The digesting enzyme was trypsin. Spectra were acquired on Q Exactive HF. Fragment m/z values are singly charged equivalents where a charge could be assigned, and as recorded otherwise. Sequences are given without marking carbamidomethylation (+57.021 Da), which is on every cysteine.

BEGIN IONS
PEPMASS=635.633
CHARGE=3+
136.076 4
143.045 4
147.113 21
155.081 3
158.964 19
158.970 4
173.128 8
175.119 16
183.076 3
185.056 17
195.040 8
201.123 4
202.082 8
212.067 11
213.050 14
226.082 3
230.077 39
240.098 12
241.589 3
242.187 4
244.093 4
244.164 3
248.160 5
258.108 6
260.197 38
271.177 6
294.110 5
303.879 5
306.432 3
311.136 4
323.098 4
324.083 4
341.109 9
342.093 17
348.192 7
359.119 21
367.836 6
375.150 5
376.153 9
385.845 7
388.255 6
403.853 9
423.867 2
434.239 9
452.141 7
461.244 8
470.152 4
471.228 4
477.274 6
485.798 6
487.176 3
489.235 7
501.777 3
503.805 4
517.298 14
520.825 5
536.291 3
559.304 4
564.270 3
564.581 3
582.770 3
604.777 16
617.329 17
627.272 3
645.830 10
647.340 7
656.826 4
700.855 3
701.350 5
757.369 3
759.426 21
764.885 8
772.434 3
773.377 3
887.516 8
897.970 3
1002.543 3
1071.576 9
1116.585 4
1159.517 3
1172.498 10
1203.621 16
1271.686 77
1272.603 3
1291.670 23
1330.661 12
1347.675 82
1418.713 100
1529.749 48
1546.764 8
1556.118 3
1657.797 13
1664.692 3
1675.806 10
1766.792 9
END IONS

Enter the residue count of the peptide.
17 amino acid residues.

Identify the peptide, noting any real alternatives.
DNEQAGSSNDKIEEQLK
ID confidence: very strong

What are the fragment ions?
1418.713 = y13 | 1347.675 = y12 | 1529.749 = y14-NH3 | 230.077 = b2 | 260.197 = y2 | 359.119 = b3 | 147.113 = y1 | 759.426 = y6 | 342.093 = b3-NH3 | 1203.621 = y10 | 517.298 = y4 | 213.050 = b2-NH3 | 1657.797 = y15-H2O | 240.098 = internal-EQ-H2O | 212.067 = b2-H2O | 645.830 = y11 2+ | 1675.806 = y15 | 341.109 = b3-H2O | 764.885 = y14-H2O 2+ | 202.082 = a2 | 1546.764 = y14 | 887.516 = y7 | 388.255 = y3 | 258.108 = internal-EQ | 701.350 = y13-NH3 2+ | 470.152 = b4-NH3 | 1116.585 = y9 | 244.093 = internal-NE | 242.187 = y2-H2O | 1002.543 = y8 | 501.777 = y8 2+ | 487.176 = b4 | 700.855 = y13-H2O 2+ | 226.082 = internal-NE-H2O

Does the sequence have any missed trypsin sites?
Yes, 1; the enzyme did not cut after K11.

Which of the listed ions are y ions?
y1, y2, y3, y4, y6, y7, y8, y9, y10, y11, y12, y13, y14 and y15.